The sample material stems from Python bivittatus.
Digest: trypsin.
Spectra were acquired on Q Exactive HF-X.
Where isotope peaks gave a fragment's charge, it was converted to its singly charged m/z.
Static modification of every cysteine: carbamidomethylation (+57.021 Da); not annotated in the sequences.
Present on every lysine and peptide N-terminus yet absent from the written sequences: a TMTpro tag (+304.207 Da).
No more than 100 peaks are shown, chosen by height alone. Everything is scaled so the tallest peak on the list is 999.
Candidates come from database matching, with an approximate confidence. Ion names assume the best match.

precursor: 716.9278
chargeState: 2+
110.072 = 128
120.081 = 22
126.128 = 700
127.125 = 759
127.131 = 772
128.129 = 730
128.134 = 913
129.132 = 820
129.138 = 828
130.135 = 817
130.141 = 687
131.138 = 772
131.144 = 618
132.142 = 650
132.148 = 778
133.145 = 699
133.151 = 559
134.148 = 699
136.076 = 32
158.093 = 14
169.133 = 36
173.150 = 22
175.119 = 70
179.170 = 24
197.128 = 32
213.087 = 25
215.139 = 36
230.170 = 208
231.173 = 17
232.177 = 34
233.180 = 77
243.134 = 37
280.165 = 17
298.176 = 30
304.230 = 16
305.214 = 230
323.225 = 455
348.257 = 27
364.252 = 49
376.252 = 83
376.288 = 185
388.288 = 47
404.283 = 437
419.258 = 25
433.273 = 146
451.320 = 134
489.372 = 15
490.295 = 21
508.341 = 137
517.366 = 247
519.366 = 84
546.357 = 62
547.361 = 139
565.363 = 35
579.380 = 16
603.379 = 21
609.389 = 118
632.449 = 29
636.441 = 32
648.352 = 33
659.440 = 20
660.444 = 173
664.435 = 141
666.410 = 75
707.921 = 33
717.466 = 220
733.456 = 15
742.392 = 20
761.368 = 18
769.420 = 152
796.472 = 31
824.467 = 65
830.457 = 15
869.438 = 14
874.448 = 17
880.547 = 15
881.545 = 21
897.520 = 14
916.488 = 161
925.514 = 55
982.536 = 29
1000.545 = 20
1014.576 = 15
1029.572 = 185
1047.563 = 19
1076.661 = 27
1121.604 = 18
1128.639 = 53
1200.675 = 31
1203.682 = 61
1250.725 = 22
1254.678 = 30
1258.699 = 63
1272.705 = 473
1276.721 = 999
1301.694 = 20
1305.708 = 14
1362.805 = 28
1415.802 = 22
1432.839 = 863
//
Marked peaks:
- 451.32: y1
- 508.34: y2
- 609.39: y3
- 769.42: y4
- 916.49: y5
- 1029.57: y6
- 404.28: b1
- 517.37: b2
- 664.44: b3
- 824.47: b4
- 925.51: b5
- 982.54: b6
- 376.29: a1
- 489.37: a2
- 636.44: a3
- 796.47: a4
- 897.52: a5
- 707.92: p-18^2
- 1432.84: p
- 120.08: immonium F
- 305.21: tag ion
- 126.13: reporter
- 127.13: reporter
- 127.13: reporter
- 128.13: reporter
- 128.13: reporter
- 129.13: reporter
- 129.14: reporter
- 130.14: reporter
- 130.14: reporter
- 131.14: reporter
- 131.14: reporter
- 132.14: reporter
- 132.15: reporter
- 133.15: reporter
- 133.15: reporter
- 134.15: reporter
Best hit: VLFCTGK - 90% / VIFCTGK - 10%
Leucine and isoleucine cannot be told apart here.
Elemental formula: C53[13C]14H111N11[15N]4O16S
Precursor mass error: +0.4 ppm
Share of listed intensity explained: 76%
Bond coverage: 6 of 6
Order not fixed by the main ion series: none